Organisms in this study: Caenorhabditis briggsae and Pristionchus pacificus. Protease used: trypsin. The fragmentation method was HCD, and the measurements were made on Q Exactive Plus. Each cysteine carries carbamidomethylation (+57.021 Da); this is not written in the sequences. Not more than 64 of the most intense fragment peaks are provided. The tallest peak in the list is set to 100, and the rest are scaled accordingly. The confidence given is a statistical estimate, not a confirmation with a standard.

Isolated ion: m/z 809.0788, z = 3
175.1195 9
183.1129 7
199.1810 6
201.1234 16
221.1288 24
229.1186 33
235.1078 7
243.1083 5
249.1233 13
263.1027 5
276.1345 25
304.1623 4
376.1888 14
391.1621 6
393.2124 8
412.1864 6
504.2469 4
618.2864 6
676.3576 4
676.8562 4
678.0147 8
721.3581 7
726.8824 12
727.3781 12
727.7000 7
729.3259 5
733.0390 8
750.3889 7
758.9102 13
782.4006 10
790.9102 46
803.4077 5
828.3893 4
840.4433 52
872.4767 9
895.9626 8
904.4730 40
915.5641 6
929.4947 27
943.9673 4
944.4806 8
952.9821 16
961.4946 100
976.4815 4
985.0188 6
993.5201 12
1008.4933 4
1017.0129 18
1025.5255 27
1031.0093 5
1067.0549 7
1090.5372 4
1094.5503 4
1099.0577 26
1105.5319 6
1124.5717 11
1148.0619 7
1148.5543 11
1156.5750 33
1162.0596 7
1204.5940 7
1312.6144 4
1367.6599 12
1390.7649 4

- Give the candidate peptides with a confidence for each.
  IDFQNQVQTLM(ox)EELEFLRR
Certainty: 99%

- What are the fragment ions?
  m/z 175.1195: y(1)
m/z 201.1234: a(2)
m/z 229.1186: b(2)
m/z 235.1078: internal DF-CO
m/z 243.1083: internal QN
m/z 263.1027: internal DF
m/z 276.1345: internal FQ
m/z 376.1888: b(3)
m/z 391.1621: internal DFQ
m/z 504.2469: b(4)
m/z 618.2864: b(5)
m/z 676.3576: y(10)²⁺
m/z 676.8562: y(10)²⁺ 13C
m/z 726.8824: y(11)²⁺
m/z 727.3781: y(11)²⁺ 13C
m/z 729.3259: b(6)-NH3
m/z 733.0390: y(17)³⁺
m/z 758.9102: y(12)-CH4SO²⁺
m/z 782.4006: y(12)-NH3²⁺
m/z 790.9102: y(12)²⁺
m/z 803.4077: prec-NH3³⁺
m/z 828.3893: b(7)-NH3
m/z 840.4433: y(13)²⁺
m/z 872.4767: y(14)-CH4SO²⁺
m/z 895.9626: y(14)-NH3²⁺
m/z 904.4730: y(14)²⁺
m/z 929.4947: y(15)-CH4SO²⁺
m/z 952.9821: y(15)-NH3²⁺
m/z 961.4946: y(15)²⁺
m/z 993.5201: y(16)-CH4SO²⁺
m/z 1017.0129: y(16)-NH3²⁺
m/z 1025.5255: y(16)²⁺
m/z 1067.0549: y(17)-CH4SO²⁺
m/z 1090.5372: y(17)-NH3²⁺
m/z 1099.0577: y(17)²⁺
m/z 1124.5717: y(18)-CH4SO²⁺
m/z 1148.0619: y(18)-NH3²⁺
m/z 1148.5543: y(18)-NH3²⁺ 13C
m/z 1156.5750: y(18)²⁺